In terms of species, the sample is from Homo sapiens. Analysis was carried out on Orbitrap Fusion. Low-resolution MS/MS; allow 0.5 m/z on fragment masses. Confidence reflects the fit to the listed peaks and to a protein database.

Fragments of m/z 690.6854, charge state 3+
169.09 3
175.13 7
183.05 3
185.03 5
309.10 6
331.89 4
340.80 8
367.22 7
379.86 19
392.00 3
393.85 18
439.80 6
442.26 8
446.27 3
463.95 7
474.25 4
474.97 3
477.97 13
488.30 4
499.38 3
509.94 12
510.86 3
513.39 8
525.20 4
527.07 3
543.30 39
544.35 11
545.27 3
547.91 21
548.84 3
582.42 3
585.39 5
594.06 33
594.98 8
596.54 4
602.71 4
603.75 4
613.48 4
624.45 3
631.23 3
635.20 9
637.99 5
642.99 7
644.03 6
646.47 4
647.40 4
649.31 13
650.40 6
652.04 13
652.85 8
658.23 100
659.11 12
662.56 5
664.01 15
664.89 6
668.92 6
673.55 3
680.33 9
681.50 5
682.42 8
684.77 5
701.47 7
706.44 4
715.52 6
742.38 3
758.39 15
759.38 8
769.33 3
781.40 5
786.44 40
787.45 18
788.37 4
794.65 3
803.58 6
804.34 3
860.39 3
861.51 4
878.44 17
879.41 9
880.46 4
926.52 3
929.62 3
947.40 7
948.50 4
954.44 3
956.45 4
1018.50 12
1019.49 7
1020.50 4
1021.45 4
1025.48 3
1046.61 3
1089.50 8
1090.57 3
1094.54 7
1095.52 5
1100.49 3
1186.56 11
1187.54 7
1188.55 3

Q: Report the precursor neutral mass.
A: 2069.034 Da, the result of (m/z minus 1.00728) times 3.

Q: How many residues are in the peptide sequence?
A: Number of residues: 19.

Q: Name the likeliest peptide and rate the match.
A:
- PIRPGQHPAAS(+79.97)PTHPSAIR	confident, 99%

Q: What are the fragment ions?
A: y1 (175.13), b3 (367.22), b7++ (393.85), b8++ (442.26), b9++ (477.97), b10++ (513.39), y5 (543.30), y5 isotope (544.35), b11-H3PO4++ (547.91), y11++ or y12-H3PO4++ (594.06), b6 (649.31), b6 isotope (650.40), parent-H3PO4+++ (658.23), y6 (680.33), y6 isotope (681.50), b14-H3PO4++ (715.52), a7 (758.39), b7-NH3 (769.33), y7 (781.40), b7 (786.44), b7 isotope (787.45), y8-H2O (860.39), y8 (878.44), y8 isotope (879.41), b9 (954.44), y10-H3PO4 (1018.50), y10-H3PO4 isotope (1019.49), b10 (1025.48), y11-H3PO4 (1089.50), y11-H3PO4 isotope (1090.57), b11-H3PO4 (1094.54), b11-H3PO4 isotope (1095.52), y12-H3PO4 (1186.56)

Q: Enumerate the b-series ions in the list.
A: b3, b6, b7, b8, b9 and b10.

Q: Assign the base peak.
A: m/z 658.23 is due to parent-H3PO4+++, that is, the whole peptide after loss of phosphoric acid.